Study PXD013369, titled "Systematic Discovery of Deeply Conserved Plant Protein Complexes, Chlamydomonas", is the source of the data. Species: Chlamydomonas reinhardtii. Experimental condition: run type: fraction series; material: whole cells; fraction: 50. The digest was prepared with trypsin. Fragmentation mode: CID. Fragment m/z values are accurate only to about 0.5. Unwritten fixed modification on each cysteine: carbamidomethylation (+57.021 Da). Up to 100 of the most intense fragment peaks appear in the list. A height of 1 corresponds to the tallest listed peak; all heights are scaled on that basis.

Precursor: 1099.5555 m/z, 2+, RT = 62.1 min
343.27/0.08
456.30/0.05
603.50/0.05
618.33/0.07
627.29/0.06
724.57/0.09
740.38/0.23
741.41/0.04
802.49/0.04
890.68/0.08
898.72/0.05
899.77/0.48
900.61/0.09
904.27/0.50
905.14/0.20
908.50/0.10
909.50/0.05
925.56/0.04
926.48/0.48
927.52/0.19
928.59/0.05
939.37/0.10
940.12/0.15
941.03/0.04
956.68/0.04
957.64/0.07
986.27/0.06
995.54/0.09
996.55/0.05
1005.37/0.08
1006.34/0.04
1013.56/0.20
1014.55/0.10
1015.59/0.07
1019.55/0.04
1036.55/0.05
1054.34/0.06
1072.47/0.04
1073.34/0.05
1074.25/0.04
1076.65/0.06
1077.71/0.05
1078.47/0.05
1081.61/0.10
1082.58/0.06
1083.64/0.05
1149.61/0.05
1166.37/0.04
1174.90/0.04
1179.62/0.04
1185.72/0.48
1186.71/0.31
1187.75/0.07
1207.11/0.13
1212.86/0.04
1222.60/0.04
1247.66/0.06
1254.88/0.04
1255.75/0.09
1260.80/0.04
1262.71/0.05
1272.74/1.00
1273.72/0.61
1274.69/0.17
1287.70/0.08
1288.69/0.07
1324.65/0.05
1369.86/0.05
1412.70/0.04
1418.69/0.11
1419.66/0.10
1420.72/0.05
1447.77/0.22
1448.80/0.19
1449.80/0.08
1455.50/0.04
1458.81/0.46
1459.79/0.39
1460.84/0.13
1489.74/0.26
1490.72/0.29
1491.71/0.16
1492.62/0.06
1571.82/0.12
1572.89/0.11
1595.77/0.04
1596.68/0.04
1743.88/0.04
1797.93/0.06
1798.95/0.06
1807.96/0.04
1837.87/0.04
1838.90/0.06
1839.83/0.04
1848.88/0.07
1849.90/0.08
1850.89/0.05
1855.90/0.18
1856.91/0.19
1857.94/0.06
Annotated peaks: 343.27: y3, 456.30: y4, 603.50: y5, 627.29: b6, 740.38: b7, 741.41: b7 iso1, 890.68: y15-H2O^2, 899.77: y15^2, 908.50: b8-H2O, 926.48: b8, 927.52: b8 iso1, 995.54: b9-H2O, 1013.56: b9 or y17^2, 1185.72: y10, 1186.71: y10 iso1, 1222.60: b11-NH3, 1255.75: y11-NH3, 1272.74: y11, 1273.72: y11 iso1, 1458.81: y12, 1459.79: y12 iso1, 1571.82: y13, 1572.89: y13 iso1, 1595.77: b14, 1596.68: b14 iso1, 1797.93: y15, 1798.95: y15 iso1, 1837.87: b16-H2O, 1838.90: b16-NH3, 1839.83: b16-NH3 iso1, 1855.90: b16, 1856.91: b16 iso1
Possible identities:
- N[+0.9840]GIDPELWSPEENIFLPVK - 70%
- something else - 30%